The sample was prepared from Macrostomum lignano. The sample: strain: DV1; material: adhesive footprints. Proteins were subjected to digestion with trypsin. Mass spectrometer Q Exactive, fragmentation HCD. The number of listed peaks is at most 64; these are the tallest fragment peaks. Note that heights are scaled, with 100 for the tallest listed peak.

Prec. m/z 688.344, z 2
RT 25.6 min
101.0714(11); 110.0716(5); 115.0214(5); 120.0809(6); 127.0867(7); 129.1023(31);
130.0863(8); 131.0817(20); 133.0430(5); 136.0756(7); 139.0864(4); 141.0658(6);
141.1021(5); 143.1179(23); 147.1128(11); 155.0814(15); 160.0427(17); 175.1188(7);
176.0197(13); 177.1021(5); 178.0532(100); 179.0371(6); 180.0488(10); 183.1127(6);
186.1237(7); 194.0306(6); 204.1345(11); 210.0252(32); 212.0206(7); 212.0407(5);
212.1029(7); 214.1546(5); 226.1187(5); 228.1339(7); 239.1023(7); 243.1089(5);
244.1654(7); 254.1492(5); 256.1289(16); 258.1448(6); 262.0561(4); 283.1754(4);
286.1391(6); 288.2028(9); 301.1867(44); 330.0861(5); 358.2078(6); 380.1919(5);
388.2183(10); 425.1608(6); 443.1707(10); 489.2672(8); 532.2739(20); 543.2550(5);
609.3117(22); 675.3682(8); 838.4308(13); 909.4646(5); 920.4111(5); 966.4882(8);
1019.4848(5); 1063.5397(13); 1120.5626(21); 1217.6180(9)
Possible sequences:
1. [Carbamidomethyl]-TPGPGAYSVTSPGK - 75%
2. other - 25%
Identified fragments:
y1-18: 129.1023
y1-17: 130.0863
a1: 131.0817
imm Y: 136.0756
y1: 147.1128
y2-18: 186.1237
y2: 204.1345
int GPG: 212.1029
int PGA: 226.1187
a2: 228.1339
b2: 256.1289
y3-18: 283.1754
int TSP: 286.1391
y3: 301.1867
int PGPGA: 380.1919
y4: 388.2183
y5: 489.2672
y11(2+): 532.2739
int PGPGAY: 543.2550
y13(2+): 609.3117
y7: 675.3682
y8: 838.4308
y9: 909.4646
y10: 966.4882
y11: 1063.5397
y12: 1120.5626
y13: 1217.6180